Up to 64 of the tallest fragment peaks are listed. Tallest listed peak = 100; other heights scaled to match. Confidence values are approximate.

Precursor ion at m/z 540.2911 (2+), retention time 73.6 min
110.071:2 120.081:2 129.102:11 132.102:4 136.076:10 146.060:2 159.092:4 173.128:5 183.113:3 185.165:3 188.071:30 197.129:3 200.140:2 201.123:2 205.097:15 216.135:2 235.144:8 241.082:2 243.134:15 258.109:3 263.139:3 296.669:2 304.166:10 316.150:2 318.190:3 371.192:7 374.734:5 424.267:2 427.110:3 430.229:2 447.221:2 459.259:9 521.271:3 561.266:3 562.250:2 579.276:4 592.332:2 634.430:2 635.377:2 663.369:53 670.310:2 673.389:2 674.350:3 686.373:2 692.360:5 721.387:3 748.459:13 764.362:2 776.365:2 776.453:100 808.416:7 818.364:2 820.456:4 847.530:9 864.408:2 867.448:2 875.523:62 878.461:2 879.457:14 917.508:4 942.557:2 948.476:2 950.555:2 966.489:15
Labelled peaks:
  205.097 y1 +W
  521.271 y4 +TSK
  721.387 y6 +SL
  808.416 y7 +S
  879.457 y8 +A
  966.489 y9 +S
  201.123 b2 +IS
  948.476 y9-H2O
  183.113 b2-H2O
  173.128 a2
  159.092 immonium W
Best match: ISASSLTSKW [probable]
Molecular formula: C48H78N12O16
Monoisotopic mass: 1078.5659 Da
Mass error: +1.6 ppm
Bonds covered: 6 of 9
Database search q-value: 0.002
Organism: Homo sapiens
Neutral mass: 1078.568 Da
Order not fixed by the main ion series: S5-L6, T7-K9

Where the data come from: The specimen is from Homo sapiens. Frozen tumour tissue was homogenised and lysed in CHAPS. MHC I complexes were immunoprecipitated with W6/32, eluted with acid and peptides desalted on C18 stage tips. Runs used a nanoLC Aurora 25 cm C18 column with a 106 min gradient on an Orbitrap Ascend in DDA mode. Experimental condition: material: primary tumor tissue (colon); clinical group: colorectal adenocarcinoma; extract: HLA class I peptides (W6/32 immunoprecipitation). No protease was used to prepare these peptides. Note that the instrument was Orbitrap Ascend.